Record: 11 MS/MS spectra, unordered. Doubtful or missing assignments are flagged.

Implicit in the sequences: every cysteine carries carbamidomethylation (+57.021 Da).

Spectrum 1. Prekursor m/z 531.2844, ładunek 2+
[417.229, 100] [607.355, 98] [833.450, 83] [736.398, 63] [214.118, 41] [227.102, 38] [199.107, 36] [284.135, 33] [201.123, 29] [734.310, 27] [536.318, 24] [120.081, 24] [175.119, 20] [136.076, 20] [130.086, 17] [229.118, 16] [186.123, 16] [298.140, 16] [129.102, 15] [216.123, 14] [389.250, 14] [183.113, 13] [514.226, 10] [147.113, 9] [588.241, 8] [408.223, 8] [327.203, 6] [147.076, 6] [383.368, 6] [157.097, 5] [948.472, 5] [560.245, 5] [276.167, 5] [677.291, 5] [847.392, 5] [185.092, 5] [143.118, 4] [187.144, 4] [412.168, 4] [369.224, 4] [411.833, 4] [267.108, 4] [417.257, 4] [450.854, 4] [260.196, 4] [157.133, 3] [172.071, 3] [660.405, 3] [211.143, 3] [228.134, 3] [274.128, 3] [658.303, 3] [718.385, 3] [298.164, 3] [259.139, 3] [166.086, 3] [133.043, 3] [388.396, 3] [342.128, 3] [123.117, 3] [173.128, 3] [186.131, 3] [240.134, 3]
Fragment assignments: y1 +R (175.119) | y2 +T (276.167) | y3 +I (389.250) | y4 +F (536.318) | y5 +A (607.355) | y6 +E (736.398) | y7 +P (833.450) | y7++ (417.229) | y8 +D (948.472) | b2 +ID (229.118) | y2-NH3 (259.139) | y6-H2O (718.385) | y7-H2O++ (408.223) | a2 (201.123) | PE-CO internal (199.107) | PE internal (227.102) | PEA internal (298.140) | DPE internal (342.128) | imm. F (120.081)
Matches:
1. IDPEAFITR (99%)

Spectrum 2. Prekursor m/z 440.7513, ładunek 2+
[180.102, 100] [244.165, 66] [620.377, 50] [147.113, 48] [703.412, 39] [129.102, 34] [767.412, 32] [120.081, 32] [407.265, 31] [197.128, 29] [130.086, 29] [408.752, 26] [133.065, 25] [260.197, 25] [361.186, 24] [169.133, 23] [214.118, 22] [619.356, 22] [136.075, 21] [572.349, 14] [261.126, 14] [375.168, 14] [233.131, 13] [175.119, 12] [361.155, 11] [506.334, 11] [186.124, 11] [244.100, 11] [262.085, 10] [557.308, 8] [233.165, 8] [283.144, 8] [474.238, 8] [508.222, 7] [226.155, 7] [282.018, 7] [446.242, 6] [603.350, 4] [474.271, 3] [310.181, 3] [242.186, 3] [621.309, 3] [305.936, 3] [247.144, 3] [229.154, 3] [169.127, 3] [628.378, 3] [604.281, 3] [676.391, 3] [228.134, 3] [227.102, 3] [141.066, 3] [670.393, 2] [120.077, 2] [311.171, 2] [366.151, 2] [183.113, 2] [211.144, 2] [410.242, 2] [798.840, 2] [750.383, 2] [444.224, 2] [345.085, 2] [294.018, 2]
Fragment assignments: y1 +K (147.113) | y2 +L (260.197) | y3 +F (407.265) | y4 +V (506.334) | y5 +N (620.377) | y6 +M(+15.99) (767.412) | b2 +LM(+15.99) (261.126) | b3 +N (375.168) | b4 +V (474.238) | b5 +F (621.309) | y1-H2O (129.102) | y1-NH3 (130.086) | y2-H2O (242.186) | y5-NH3 (603.350) | y6-CH4SO (703.412) | y6-NH3 (750.383) | b2-CH4SO (197.128) | b3-CH4SO (311.171) | b4-CH4SO (410.242) | b5-CH4SO (557.308) | b5-NH3 (604.281) | b6-CH4SO (670.393) | a2 (233.131) | a4 (446.242) | precursor-CH4SO++ (408.752) | M(+15.99)NV internal (361.155) | NVF internal (361.186) | NVFL internal (474.271) | M(+15.99)NVF internal (508.222) | imm. F (120.081)
Matches:
1. LM(+15.99)NVFLK (99%)

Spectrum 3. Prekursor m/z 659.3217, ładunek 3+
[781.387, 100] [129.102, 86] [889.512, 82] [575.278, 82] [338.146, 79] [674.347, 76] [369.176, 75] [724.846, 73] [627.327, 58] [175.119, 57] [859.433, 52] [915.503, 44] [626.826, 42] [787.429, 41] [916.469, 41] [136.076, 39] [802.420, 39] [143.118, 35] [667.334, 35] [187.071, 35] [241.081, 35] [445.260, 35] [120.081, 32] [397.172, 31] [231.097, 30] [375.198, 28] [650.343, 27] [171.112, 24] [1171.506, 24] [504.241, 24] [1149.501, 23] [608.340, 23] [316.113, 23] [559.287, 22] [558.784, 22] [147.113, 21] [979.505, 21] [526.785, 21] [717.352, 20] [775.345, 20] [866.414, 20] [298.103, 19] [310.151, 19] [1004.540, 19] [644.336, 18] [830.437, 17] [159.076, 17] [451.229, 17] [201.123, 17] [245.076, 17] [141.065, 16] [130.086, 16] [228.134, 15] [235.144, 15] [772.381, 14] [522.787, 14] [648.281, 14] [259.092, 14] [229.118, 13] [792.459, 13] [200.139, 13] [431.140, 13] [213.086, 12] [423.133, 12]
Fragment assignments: y1 +R (175.119) | y3 +AE (375.198) | y4 +E (504.241) | y5 +A (575.278) | y6 +V (674.347) | y7 +I (787.429) | y8 +E (916.469) | y9++ +K (522.787) | y12++ +SSD (667.334) | y13++ +D (724.846) | y14++ +I (781.387) | y16++ +GV (859.433) | b2 +EE (259.092) | b3 +G (316.113) | y14-H2O++ (772.381) | b2-H2O (241.081) | b3-H2O (298.103) | b4-H2O (397.172) | b11-H2O (1171.506) | a2 (231.097)
Matches:
1. EEGVIDSSDKEIVAEAER (99%)

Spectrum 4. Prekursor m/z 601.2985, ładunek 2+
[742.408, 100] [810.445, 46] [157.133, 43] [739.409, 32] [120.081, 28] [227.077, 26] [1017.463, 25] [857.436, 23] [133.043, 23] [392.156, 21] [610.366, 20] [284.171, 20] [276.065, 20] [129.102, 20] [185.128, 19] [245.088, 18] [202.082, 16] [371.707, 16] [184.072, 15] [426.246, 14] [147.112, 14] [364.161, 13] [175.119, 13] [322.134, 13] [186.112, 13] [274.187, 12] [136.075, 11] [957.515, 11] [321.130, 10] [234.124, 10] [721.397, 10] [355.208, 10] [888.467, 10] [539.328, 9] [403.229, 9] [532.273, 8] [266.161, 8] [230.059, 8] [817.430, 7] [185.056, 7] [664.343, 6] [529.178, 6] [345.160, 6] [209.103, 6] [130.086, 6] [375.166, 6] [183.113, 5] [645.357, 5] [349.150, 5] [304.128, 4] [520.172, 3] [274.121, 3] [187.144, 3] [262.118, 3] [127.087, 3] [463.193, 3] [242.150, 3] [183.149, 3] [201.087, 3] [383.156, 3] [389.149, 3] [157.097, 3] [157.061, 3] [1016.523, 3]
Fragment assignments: y1 +R (175.119) | y2 +V (274.187) | y3 +E (403.229) | y4 +E (532.273) | y5 +L (645.357) | y6 +P (742.408) | y6++ (371.707) | y7 +D (857.436) | y8 +C (1017.463) | b2 +AL (185.128) | b3 +C (345.160) | a2 (157.133) | LCD internal (389.149) | imm. C(cam) (133.043)
Matches:
1. ALCDPLEEVR (99%)

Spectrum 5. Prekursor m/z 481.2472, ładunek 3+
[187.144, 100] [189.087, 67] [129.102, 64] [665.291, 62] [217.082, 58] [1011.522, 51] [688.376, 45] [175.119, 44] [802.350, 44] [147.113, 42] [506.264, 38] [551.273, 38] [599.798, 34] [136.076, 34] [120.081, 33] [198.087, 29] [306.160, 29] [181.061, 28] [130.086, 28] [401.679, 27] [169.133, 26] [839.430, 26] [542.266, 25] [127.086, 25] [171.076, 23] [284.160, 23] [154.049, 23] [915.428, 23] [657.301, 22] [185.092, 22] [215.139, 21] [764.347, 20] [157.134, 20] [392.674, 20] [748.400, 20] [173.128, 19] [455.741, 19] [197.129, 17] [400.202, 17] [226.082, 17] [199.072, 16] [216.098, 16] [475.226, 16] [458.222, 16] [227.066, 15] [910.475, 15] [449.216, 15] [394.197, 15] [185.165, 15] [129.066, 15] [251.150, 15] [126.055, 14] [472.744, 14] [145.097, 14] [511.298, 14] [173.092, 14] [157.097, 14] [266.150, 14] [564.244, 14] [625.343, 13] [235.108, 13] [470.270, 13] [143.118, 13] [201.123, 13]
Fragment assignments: y1 +K (147.113) | y4 +HNL (511.298) | y5 +N (625.343) | y7 +DV (839.430) | y8 +A (910.475) | y8++ (455.741) | y9 +T (1011.522) | y9++ (506.264) | b2 +SE (217.082) | y1-H2O (129.102) | y1-NH3 (130.086) | b2-H2O (199.072) | a2 (189.087)
Matches:
1. SETITADVNHNLK (99%)

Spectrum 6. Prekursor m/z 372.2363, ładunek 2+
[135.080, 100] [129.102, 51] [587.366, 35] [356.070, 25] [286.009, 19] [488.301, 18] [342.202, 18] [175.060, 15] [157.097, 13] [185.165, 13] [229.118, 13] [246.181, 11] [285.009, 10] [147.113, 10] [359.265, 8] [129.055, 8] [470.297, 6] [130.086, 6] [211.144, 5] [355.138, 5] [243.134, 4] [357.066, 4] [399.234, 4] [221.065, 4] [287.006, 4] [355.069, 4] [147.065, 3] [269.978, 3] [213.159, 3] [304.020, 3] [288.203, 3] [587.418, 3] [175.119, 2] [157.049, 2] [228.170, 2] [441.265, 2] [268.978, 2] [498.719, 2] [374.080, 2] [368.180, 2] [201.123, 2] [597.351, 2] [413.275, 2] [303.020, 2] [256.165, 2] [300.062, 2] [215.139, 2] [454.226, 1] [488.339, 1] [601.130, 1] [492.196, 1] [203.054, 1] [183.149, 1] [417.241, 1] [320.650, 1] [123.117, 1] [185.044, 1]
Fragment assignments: y1 +K (147.113) | y2 +V (246.181) | y3 +L (359.265) | b2 +GV (157.097) | y1-NH3 (130.086) | y2-H2O (228.170) | a2 (129.102) | DLL internal (342.202)
Matches:
1. GVDLLVK (50%)
2. LEAALVK (40%)
The fragments do not clearly separate these candidates.

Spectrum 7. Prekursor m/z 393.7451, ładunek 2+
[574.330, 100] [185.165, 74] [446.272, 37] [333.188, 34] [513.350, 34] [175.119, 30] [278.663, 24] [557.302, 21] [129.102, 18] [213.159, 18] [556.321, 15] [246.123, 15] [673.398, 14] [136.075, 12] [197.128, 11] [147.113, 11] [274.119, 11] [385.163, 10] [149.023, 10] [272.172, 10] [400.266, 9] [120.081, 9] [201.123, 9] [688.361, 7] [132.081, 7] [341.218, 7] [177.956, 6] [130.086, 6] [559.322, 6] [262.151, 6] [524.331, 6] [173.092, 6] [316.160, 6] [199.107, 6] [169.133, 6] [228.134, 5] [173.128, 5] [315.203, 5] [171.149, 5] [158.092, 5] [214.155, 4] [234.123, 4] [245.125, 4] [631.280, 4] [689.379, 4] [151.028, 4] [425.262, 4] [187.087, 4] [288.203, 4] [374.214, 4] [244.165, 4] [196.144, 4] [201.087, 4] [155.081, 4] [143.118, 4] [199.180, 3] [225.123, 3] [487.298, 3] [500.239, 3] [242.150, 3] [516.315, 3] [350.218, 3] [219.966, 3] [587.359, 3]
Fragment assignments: y1 +R (175.119) | y2 +S (262.151) | y3 +A (333.188) | y4 +I (446.272) | y5 +Q (574.330) | y6 +V (673.398) | b2 +LV (213.159) | b3 +Q (341.218) | y1-NH3 (158.092) | y2-NH3 (245.125) | y3-NH3 (316.160) | y5-H2O (556.321) | y5-NH3 (557.302) | y5-H2O++ (278.663) | a2 (185.165) | QI-CO internal (214.155) | VQ internal (228.134) | QI internal (242.150)
Matches:
1. LVQIASR (99%)

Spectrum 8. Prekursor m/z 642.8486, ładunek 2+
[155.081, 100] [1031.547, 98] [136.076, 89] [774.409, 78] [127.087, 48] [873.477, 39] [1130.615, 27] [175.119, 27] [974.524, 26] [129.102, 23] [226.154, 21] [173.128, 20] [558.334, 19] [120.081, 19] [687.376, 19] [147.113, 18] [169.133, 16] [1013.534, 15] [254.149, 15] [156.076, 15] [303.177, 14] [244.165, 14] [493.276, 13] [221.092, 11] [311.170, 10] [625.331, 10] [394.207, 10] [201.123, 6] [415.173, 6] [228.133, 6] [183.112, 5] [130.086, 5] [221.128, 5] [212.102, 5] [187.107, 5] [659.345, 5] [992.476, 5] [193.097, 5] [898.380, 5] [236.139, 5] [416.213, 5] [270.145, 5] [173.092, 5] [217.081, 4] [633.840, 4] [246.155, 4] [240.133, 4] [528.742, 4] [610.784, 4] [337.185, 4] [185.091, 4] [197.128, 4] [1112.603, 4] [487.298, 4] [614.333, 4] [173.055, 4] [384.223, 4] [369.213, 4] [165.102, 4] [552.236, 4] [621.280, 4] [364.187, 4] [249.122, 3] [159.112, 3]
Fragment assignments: y1 +R (175.119) | y2 +A (246.155) | y4 +QL (487.298) | y5 +A (558.334) | y6 +E (687.376) | y7 +S (774.409) | y8 +V (873.477) | y9 +T (974.524) | y10 +G (1031.547) | y11 +V (1130.615) | y12++ +P (614.333) | b2 +GP (155.081) | b3 +V (254.149) | b4 +G (311.170) | y10-H2O (1013.534) | y11-H2O (1112.603) | b3-H2O (236.139) | b5-H2O (394.207) | b6-H2O (493.276) | a2 (127.087) | a3 (226.154) | precursor-H2O++ (633.840) | VS-CO internal (159.112) | PV-CO internal (169.133) | TV-CO internal (173.128) | TV-H2O internal (183.112) | VS internal (187.107) | PV internal (197.128) | TV internal (201.123) | SE internal (217.081) | AQLA internal (384.223)
Matches:
1. GPVGTVSEAQLAR (99%)

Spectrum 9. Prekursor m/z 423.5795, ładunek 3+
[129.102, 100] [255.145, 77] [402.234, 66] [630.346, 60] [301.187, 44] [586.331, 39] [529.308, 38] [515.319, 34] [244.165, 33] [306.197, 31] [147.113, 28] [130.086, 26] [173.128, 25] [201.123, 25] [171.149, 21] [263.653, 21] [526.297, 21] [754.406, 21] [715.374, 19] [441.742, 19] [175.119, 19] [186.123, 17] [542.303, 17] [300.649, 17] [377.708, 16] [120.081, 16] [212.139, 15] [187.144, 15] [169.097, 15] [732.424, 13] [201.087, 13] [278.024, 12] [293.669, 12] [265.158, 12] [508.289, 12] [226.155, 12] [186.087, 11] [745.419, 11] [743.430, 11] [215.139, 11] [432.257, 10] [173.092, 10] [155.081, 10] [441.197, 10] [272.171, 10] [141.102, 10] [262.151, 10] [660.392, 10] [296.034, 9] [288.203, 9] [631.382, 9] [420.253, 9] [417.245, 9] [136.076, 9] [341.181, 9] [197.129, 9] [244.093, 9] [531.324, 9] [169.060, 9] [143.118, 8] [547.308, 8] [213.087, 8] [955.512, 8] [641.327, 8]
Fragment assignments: y1 +K (147.113) | y2 +P (244.165) | y3 +G (301.187) | y4 +T (402.234) | y5 +I (515.319) | y6 +D (630.346) | y7 +I (743.430) | y9 +PD (955.512) | y10++ +K (542.303) | b2 +GK (186.123) | b5 +KPD (526.297) | b5++ (263.653) | b7 +ID (754.406) | b7++ (377.708) | y1-H2O (129.102) | y1-NH3 (130.086) | y2-H2O (226.155) | b2-NH3 (169.097) | b5-H2O (508.289) | KPD internal (341.181) | PDID internal (441.197)
Matches:
1. GKKPDIDITGPK (99%)

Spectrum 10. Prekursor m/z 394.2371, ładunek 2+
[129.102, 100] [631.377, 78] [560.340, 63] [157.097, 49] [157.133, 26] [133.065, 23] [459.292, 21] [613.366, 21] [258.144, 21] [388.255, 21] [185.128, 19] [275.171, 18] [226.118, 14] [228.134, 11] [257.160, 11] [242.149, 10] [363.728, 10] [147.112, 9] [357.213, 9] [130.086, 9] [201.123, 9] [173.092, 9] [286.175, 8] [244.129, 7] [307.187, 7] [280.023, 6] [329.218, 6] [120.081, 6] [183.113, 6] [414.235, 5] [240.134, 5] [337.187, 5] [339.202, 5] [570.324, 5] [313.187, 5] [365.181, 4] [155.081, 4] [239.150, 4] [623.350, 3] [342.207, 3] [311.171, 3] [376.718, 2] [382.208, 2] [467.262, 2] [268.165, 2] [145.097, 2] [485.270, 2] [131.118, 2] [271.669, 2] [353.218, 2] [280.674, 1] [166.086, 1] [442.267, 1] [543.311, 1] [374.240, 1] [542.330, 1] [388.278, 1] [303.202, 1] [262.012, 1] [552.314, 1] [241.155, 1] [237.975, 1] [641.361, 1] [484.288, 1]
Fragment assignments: y1 +K (147.112) | y2 +Q (275.171) | y3 +V (374.240) | y5 +KE (631.377) | b2 +GV (157.097) | b4 +KE (414.235) | b6 +VQ (641.361) | y1-NH3 (130.086) | y2-H2O (257.160) | y2-NH3 (258.144) | y3-NH3 (357.213) | y4-H2O (485.270) | y5-H2O (613.366) | y5-H2O++ (307.187) | b3-NH3 (268.165) | b6-H2O (623.350) | a2 (129.102) | VQ internal (228.134)
Matches:
1. GVKEVQK (75%)

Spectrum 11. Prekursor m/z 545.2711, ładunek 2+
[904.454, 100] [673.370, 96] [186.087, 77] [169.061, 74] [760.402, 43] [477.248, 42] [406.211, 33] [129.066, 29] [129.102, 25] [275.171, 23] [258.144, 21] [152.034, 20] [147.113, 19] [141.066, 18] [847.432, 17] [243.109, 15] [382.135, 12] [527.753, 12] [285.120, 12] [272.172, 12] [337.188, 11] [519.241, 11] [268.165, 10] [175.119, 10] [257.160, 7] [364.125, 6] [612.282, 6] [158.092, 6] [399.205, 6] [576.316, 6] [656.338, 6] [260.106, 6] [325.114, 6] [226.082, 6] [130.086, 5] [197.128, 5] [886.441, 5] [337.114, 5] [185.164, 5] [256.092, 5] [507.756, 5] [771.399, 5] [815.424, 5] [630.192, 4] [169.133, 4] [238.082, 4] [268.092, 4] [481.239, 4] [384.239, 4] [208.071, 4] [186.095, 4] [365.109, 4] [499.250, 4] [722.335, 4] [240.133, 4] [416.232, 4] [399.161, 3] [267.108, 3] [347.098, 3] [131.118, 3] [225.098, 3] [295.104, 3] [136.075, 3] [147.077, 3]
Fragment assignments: y1 +K (147.113) | y2 +Q (275.171) | y3 +M (406.211) | y4 +A (477.248) | y5 +V (576.316) | y6 +P (673.370) | y6++ (337.188) | y7 +S (760.402) | y8 +S (847.432) | y9 +G (904.454) | b2 +GQ (186.087) | b3 +G (243.109) | y1-H2O (129.102) | y1-NH3 (130.086) | y2-H2O (257.160) | y2-NH3 (258.144) | y6-NH3 (656.338) | y9-H2O (886.441) | y10-H2O++ (507.756) | b2-NH3 (169.061) | b3-H2O (225.098) | b3-NH3 (226.082) | b5-H2O (399.161) | a2 (158.092) | PV-CO internal (169.133) | PV internal (197.128) | MQ internal (260.106) | PVA internal (268.165) | PVAM internal (399.205)
Matches:
1. GQGSSPVAMQK (99%)

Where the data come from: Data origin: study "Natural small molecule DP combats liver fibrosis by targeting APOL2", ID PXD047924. Material from Homo sapiens was analysed. Sample conditions: strain: LX-2; material: hepatic stellate cells (live-cell labeling); comparison: 10 µM DP-PT probe versus no-probe control. Protease used: trypsin. Instrument: Q Exactive; fragmentation: HCD.